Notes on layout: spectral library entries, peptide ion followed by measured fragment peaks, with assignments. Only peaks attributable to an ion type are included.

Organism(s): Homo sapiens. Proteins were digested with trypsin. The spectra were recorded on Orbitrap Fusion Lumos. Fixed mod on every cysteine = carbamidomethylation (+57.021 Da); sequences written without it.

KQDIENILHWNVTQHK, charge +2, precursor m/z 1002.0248
159.0905	819	imm W
266.1591	462	y2-H2O
284.1697	909	y2
357.1749	272	internal QDI
372.1852	332	b3
485.2673	241	b4
513.2747	445	y4
597.2920	204	b5-NH3
614.3150	286	b5
711.3288	232	b6-NH3
726.3806	541	y6
728.3604	249	b6
841.4308	347	b7
912.4562	666	y7
928.9637	224	b15(2+)
954.5216	346	b8
993.4955	616	precursor-NH3(2+)
1049.5171	999	y8
1091.5697	532	b9
1162.5931	640	y9
1275.6654	209	y10
1277.6505	300	b10
1389.7335	343	y11
1518.7688	285	y12
1519.7708	385	y12 iso1
Confidence: high

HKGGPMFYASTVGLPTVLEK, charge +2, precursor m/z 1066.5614
181.0967	102	internal PT-H2O
199.1076	77	internal PT
243.1332	82	internal LE
248.1499	191	b2-H2O
258.1448	144	y2-H2O
266.1611	469	b2
276.1552	192	y2
280.1657	218	internal PTV-H2O
298.1766	165	internal PTV
323.1796	67	b3
380.2040	92	b4
389.2399	311	y3
411.2596	129	internal LPTV
488.3089	119	y4
540.3068	108	internal PTVLE
608.3029	96	b6
667.3218	112	b13(2+)
686.4088	999	y6
723.8593	114	b14(2+)
755.3686	183	b7
813.9085	133	b16-H2O(2+)
814.3989	78	b16-NH3(2+)
856.5166	293	y8
863.4432	63	b17-H2O(2+)
872.4427	77	b17(2+)
918.4304	160	b8
955.5906	99	y9
989.4718	133	b9
998.0378	151	y19(2+)
1056.6239	67	y10
1057.5614	89	precursor-H2O(2+)
1143.6721	172	y11
1214.6962	137	y12
1258.6080	89	b12-H2O
1276.6190	248	b12
1333.6342	171	b13
1377.7650	167	y13
1418.7233	201	a14
1428.7068	139	b14-H2O
1446.7236	951	b14
1743.8813	108	b17
1752.9471	88	y16
1866.9700	380	y18
Confidence: high

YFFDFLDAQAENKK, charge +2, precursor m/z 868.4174
147.1121	99	y1
233.1659	43	internal FL-CO
235.1085	75	internal FD-CO
261.1589	51	internal FL
263.1024	116	internal FD
283.1439	999	a2
311.1387	452	b2
376.1867	74	internal DFL
389.2509	124	y3
410.1710	301	internal FFD
458.2065	56	b3
518.2950	106	y4
573.2361	127	b4
582.3057	50	y10(2+)
589.3314	184	y5
700.3679	62	y6-NH3
713.3567	165	y12(2+)
717.3851	85	y6
771.4086	74	y7-NH3
786.8969	55	y13(2+)
788.4276	342	y7
886.4370	90	y8-NH3
903.4545	577	y8
999.5140	47	y9-NH3
1016.5359	412	y9
1146.5852	57	y10-NH3
1163.6072	330	y10
1260.6190	43	y11-H2O
1261.6057	56	y11-NH3
1278.6317	353	y11
1408.6703	61	y12-NH3
1425.7017	388	y12
Confidence: high